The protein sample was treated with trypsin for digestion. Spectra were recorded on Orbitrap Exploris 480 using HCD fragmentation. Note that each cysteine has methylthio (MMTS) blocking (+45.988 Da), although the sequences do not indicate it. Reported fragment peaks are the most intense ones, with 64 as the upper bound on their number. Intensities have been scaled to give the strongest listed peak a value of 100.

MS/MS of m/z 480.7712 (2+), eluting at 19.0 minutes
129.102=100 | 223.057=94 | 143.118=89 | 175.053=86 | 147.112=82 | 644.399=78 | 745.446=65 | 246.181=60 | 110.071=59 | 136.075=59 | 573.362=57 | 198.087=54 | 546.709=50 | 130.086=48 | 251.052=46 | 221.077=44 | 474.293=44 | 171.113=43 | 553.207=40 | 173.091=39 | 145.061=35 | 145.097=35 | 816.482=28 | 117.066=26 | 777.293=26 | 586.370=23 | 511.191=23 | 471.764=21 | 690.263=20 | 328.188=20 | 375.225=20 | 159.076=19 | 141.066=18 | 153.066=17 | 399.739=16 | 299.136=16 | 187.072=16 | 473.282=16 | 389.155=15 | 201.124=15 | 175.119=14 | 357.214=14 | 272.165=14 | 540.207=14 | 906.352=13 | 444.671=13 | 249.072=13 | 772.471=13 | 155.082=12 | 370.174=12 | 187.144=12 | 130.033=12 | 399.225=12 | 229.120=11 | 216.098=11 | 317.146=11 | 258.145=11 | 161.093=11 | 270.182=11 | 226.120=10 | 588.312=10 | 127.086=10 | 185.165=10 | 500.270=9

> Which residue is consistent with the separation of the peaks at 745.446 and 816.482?
Observed 71.036, residue mass 71.037, matched to alanine (A).

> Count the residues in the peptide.
Length: 10 residues.

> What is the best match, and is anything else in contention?
GSATAVVEVK
Reliability: very strong, 99%

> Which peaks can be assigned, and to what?
a2	117.07
y1-H2O	129.10
y1-NH3	130.09
b2	145.06
y1	147.11
b3-H2O	198.09
b3	216.10
y2	246.18
int AVV	270.18
b4-H2O	299.14
b4	317.15
int VVE	328.19
y3-H2O	357.21
b5-H2O	370.17
y3	375.23
int AVVE	399.23
y8-H2O^2	399.74
parent-H2O^2	471.76
y4	474.29
y5	573.36
y6	644.40
y7	745.45
y8	816.48

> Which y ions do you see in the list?
y1, y2, y3, y4, y5, y6, y7 and y8.

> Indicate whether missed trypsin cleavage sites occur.
Zero.

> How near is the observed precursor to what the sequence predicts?
Computed m/z 480.7717, giving -1.0 ppm error.